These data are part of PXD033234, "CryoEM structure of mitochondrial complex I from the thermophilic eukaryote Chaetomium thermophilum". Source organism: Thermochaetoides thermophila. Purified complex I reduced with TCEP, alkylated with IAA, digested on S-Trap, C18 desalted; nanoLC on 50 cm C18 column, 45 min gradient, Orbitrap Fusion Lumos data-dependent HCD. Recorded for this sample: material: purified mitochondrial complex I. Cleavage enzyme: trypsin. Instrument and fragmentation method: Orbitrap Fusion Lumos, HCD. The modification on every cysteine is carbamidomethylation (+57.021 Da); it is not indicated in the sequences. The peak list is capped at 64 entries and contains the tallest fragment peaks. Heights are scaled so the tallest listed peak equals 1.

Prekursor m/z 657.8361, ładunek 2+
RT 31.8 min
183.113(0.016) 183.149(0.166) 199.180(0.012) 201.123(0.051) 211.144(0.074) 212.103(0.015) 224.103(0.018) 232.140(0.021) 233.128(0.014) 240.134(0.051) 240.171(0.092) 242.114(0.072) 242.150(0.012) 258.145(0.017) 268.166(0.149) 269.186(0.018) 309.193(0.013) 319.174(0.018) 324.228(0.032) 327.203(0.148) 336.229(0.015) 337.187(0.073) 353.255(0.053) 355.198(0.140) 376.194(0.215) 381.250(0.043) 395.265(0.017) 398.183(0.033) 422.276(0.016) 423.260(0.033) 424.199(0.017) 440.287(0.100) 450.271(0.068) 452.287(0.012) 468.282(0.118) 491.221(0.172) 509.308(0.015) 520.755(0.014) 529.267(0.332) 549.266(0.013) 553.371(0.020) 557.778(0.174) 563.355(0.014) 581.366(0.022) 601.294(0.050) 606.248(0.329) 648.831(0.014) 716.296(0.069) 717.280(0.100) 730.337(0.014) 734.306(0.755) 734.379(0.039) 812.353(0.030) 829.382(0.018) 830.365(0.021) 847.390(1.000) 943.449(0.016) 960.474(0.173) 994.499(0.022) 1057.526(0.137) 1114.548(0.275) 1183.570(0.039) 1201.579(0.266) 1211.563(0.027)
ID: ISGPILQDDGSGR - firm, 99%
Modifications: none
Theoretical neutral mass: 1313.6575 Da
Precursor error: +0.1 ppm
Matched intensity: 92%
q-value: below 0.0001
Neutral mass: 1313.658 Da
Annotated peaks: {"y2": 232.14, "y3": 319.17, "y4": 376.19, "y5": 491.22, "y6": 606.25, "y7": 734.31, "y8": 847.39, "y8^2": 424.20, "y9": 960.47, "y10": 1057.53, "y10^2": 529.27, "y11": 1114.55, "y11^2": 557.78, "y12": 1201.58, "y12^2": 601.29, "b2": 201.12, "b3": 258.15, "b4": 355.20, "b5": 468.28, "b6": 581.37, "y7-18": 716.30, "y7-17": 717.28, "y8-18": 829.38, "y8-17": 830.37, "y9-17": 943.45, "y10-17^2": 520.76, "y11-17^2": 549.27, "y12-18": 1183.57, "b2-18": 183.11, "b3-18": 240.13, "b4-18": 337.19, "b5-18": 450.27, "b6-18": 563.36, "a4": 327.20, "a5": 440.29, "a6": 553.37, "prec-18^2": 648.83, "int. PI-28": 183.15, "int. PI": 211.14, "int. SGP-18": 224.10, "int. SGP": 242.11, "int. LQ": 242.15, "int. GPI": 268.17, "int. PIL": 324.23, "int. GPIL": 381.25, "int. PILQ": 452.29}